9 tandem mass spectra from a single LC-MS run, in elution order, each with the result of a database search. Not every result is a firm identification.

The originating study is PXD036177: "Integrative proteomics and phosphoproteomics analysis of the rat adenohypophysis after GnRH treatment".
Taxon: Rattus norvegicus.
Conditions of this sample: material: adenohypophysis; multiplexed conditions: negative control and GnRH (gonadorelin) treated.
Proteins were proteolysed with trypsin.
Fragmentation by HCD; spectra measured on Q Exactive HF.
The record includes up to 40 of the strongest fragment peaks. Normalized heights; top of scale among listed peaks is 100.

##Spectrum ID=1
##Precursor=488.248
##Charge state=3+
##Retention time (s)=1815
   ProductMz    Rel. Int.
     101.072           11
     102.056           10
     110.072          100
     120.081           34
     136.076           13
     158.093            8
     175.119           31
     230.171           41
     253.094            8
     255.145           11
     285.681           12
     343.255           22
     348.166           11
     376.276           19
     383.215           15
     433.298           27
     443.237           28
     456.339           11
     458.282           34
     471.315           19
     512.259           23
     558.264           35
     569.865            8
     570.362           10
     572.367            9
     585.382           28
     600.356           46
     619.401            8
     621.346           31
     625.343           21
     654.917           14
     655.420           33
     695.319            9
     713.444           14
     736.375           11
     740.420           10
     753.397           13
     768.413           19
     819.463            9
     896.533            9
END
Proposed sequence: [+229.1629]-LDYFHN[+0.9840]GNPR 99%
Elemental formula: C63[13C]4H96N17[15N]O19
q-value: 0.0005
Interpreted peaks: y1 at 175.119 | y4 at 443.237 | y5 at 558.264 | y6 at 695.319 | y6++ at 348.166 | b1 at 343.255 | b2 at 458.282 | b3 at 621.346 | b4 at 768.413 | y1-NH3 at 158.093 | y2-NH3 at 255.145 | a4 at 740.420 | int HN[+0.9840] at 253.094 | immonium H at 110.072 | immonium F at 120.081 | immonium Y at 136.076 | cleaved tag at 230.171

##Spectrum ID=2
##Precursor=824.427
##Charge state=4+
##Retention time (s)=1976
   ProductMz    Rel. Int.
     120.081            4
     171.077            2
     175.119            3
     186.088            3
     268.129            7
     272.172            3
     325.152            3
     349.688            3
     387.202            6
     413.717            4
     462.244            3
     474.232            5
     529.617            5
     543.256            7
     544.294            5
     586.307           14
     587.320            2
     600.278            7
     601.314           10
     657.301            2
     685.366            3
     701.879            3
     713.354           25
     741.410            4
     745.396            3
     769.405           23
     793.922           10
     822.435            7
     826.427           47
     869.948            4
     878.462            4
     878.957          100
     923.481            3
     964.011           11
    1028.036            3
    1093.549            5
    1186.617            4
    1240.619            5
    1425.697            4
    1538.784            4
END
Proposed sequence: [+229.1629]-GEQGPAGPP[+15.9949]GFQGLP[+15.9949]GPSGTAGEVGK[+229.1629]P[+15.9949]GER 75%; else another sequence or form 25%
Interpreted peaks: y1 at 175.119 | y4 at 474.232 | y9++ at 587.320 | y12++ at 701.879 | y13++ at 745.396 | y14++ at 793.922 | y14+++ at 529.617 | y15++ at 822.435 | y16++ at 878.957 | y16+++ at 586.307 | y18++ at 964.011 | y19++ at 1028.036 | y22++ at 1186.617 | b3 at 544.294 | b4 at 601.314 | b6 at 769.405 | b7 at 826.427 | b8 at 923.481 | b10 at 1093.549 | b11 at 1240.619 | b13 at 1425.697 | b14 at 1538.784 | y16-H2O++ at 869.948 | a6 at 741.410 | int P[+15.9949]G at 171.077 | int QG at 186.088 | int GPP[+15.9949] at 268.129 | int GPP[+15.9949]G at 325.152 | int PP[+15.9949]GFQ at 543.256 | int PP[+15.9949]GFQG at 600.278 | immonium F at 120.081

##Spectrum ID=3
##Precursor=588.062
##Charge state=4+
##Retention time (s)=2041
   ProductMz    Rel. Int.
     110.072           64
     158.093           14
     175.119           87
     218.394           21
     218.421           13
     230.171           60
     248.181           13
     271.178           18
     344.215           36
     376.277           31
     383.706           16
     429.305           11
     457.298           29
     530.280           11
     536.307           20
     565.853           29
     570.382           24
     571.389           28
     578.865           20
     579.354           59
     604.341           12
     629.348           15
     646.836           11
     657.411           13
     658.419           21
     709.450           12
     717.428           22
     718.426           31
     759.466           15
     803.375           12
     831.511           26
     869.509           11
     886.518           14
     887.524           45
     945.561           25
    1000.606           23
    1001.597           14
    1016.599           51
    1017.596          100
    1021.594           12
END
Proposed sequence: [+229.1629]-DGQVHLFEHVLN[+0.9840]GHC[+57.0215]K[+229.1629] 70%; else another sequence or form 30%
Interpreted peaks: y1 at 376.277 | y2 at 536.307 | b3 at 530.280 | b4 at 629.348 | b5++ at 383.706 | b9++ at 646.836 | immonium H at 110.072 | cleaved tag at 230.171

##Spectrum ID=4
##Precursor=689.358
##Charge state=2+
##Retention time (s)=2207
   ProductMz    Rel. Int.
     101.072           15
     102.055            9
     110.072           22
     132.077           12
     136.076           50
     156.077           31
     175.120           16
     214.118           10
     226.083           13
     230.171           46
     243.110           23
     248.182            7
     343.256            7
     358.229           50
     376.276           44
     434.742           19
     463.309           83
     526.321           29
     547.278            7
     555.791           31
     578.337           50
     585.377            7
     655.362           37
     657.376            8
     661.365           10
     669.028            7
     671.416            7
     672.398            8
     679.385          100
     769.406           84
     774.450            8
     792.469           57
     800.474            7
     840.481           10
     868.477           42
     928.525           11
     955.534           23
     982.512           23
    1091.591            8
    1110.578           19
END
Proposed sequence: [+229.1629]-IINTEQYMH 75%; else another sequence or form 25%
Interpreted peaks: y1 at 156.077 | b1 at 343.256 | b4 at 671.416 | b5 at 800.474 | b6 at 928.525 | b7 at 1091.591 | immonium Q at 101.072 | immonium E at 102.055 | immonium H at 110.072 | immonium Y at 136.076 | cleaved tag at 230.171

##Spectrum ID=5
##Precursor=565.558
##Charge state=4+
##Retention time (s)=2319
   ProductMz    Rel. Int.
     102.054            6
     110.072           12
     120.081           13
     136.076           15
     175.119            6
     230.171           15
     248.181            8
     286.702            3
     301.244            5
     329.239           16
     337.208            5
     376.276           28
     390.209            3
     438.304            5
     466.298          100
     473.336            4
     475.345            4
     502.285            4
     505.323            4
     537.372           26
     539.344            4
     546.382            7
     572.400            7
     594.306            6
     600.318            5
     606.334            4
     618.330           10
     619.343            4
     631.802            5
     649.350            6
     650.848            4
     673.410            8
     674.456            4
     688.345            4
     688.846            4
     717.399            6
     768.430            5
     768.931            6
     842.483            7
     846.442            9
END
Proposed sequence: [+229.1629]-DVSSVELLM[+15.9949]NN[+0.9840]HQGIK[+229.1629] 40%; else [+229.1629]-DVSSVELLM[+15.9949]N[+0.9840]NHQGIK[+229.1629] 40%; else [+229.1629]-DVSSVELLM[+15.9949]NNHQ[+0.9840]GIK[+229.1629] 5%; else another sequence or form 15%
These differ only in where the modification sits.
Interpreted peaks under the best match: y1 at 376.276 | y3 at 546.382 | y8++ at 594.306 | y9++ at 650.848 | b4 at 618.330 | b5 at 717.399 | b6 at 846.442 | b4-H2O at 600.318 | immonium E at 102.054 | immonium H at 110.072 | cleaved tag at 230.171

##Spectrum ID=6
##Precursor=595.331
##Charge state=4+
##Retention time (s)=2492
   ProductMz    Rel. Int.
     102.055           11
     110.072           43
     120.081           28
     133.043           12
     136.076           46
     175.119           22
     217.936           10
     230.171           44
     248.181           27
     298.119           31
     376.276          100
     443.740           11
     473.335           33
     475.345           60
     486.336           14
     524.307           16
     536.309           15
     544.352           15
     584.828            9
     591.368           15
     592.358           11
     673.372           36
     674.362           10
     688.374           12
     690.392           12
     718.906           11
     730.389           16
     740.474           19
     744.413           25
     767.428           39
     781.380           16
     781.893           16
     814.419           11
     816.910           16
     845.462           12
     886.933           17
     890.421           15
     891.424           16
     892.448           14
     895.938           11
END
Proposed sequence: [+229.1629]-ATAAEATPGPGVTADAASIVK[+229.1629] + a sodium ion in place of a proton (+21.982 Da) (site open) 40%; else another sequence or form 60%
Interpreted peaks: y1 at 376.276 | y2 at 475.345 | y12++ at 690.392 | y13++ at 718.906 | y14++ at 767.428 | b5 at 673.372 | b6 at 744.413 | b7 at 845.462 | immonium E at 102.055 | cleaved tag at 230.171

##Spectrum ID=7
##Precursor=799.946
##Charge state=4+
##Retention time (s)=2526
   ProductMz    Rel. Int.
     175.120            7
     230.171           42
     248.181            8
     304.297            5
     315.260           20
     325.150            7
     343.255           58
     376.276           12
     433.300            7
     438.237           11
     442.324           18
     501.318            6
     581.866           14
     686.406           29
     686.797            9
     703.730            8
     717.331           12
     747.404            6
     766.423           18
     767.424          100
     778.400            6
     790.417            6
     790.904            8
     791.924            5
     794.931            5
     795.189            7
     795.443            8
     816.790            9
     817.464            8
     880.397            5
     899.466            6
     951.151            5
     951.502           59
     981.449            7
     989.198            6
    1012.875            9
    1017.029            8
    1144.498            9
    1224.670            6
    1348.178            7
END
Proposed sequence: [+229.1629]-IPC[+57.0215]FPIESK[+229.1629]EEEDK[+229.1629]TEQAK[+229.1629] via the M+2 peak 55%; else another sequence or form 45%
Interpreted peaks: y1 at 376.276 | y6++ at 581.866 | y12+++ at 703.730 | y15++ at 1224.670 | y15+++ at 816.790 | y18+++ at 951.502 | b1 at 343.255 | b4 at 747.404 | b13++ at 1017.029 | y4-H2O at 686.406 | a1 at 315.260 | p-H2O++++ at 794.931 | p-NH3++++ at 795.189 | cleaved tag at 230.171 | p-NH3++++ iso1 at 795.443

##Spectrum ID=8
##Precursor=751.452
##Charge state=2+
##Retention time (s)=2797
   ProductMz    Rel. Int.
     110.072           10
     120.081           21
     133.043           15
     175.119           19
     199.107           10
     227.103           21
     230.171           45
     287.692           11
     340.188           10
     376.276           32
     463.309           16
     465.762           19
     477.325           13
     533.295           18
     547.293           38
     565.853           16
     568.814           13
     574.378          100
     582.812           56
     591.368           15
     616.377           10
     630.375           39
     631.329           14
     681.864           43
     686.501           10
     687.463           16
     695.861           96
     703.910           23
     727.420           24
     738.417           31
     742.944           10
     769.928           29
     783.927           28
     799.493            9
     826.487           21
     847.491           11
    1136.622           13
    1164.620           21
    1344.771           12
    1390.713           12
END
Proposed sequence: [+229.1629]-SNTIQSLAAIVR 55%; else [+229.1629]-TERIRSLLER 5%; else another sequence or form 40%
More than one peptide fits the precursor and some of the fragments.
Interpreted peaks under the best match: y1 at 175.119 | p-NH3++ at 742.944 | cleaved tag at 230.171

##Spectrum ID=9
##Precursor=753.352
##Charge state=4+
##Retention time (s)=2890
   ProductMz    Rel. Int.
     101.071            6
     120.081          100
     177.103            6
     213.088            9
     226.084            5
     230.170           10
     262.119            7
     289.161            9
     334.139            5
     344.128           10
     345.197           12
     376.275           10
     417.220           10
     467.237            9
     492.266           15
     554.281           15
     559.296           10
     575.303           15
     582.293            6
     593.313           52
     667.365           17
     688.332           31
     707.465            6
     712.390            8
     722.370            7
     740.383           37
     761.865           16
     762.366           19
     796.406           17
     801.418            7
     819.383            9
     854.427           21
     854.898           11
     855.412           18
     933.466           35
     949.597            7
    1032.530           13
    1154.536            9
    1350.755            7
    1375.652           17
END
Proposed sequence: [+229.1629]-DFTFNQDGFADFPDMVHELHQGGR via the M+1 peak 99%
Elemental formula: C131[13C]4H190N35[15N]O41S
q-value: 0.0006
Interpreted peaks: y3 at 289.161 | y4 at 417.220 | y5 at 554.281 | y6 at 667.365 | y7 at 796.406 | y8 at 933.466 | y8++ at 467.237 | y9 at 1032.530 | y10++ at 582.293 | y12 at 1375.652 | y12++ at 688.332 | y13++ at 761.865 | y14++ at 819.383 | y15++ at 854.898 | b1 at 345.197 | b2 at 492.266 | b3 at 593.313 | b4 at 740.383 | b5 at 854.427 | b8 at 1154.536 | b3-H2O at 575.303 | b4-H2O at 722.370 | a4 at 712.390 | int PD at 213.088 | int FN at 262.119 | int FAD at 334.139 | int PDM at 344.128 | immonium Q at 101.071 | immonium F at 120.081 | cleaved tag at 230.170 | y13++ iso1 at 762.366